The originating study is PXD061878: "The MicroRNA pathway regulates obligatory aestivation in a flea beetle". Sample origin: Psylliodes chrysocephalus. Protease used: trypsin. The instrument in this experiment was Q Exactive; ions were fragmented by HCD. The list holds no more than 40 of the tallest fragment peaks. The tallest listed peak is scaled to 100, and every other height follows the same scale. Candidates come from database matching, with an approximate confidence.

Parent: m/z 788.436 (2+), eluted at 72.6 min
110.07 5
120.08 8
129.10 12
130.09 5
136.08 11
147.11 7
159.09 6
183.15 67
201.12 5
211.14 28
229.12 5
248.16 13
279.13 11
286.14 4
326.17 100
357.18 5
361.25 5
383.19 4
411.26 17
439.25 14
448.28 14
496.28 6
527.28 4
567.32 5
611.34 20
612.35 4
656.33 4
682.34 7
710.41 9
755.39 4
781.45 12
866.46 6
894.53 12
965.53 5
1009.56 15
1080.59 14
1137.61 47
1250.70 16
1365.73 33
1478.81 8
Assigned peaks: 147.11: y1 +K | 248.16: y2 +T | 361.25: y3 +L | 448.28: y4 +S | 611.34: y5 +Y | 710.41: y6 +V | 781.45: y7 +A | 894.53: y8 +L | 1009.56: y9 +D | 1080.59: y10 +A | 1137.61: y11 +G | 1250.70: y12 +L | 1365.73: y13 +D | 1478.81: y14 +L | 211.14: b2 +PL | 326.17: b3 +D | 439.25: b4 +L | 496.28: b5 +G | 567.32: b6 +A | 682.34: b7 +D | 866.46: b9 +LA | 965.53: b10 +V | 129.10: y1-H2O | 130.09: y1-NH3 | 183.15: a2 | 411.26: a4 | 201.12: internal SL | 229.12: internal LD | 286.14: internal DLG | 357.18: internal DLGA | 136.08: immonium Y
Possible peptides:
1. PLDLGADLAVYSLTK (firm, 99%)
Modified residues: none
Matched intensity: 91%
Cleavages seen: 14 of 14
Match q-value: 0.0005
Protein: cystathionine gamma-lyase (PSYICH_LOCUS1397, A0A9P0CIG1)
Order not fixed by the main ion series: none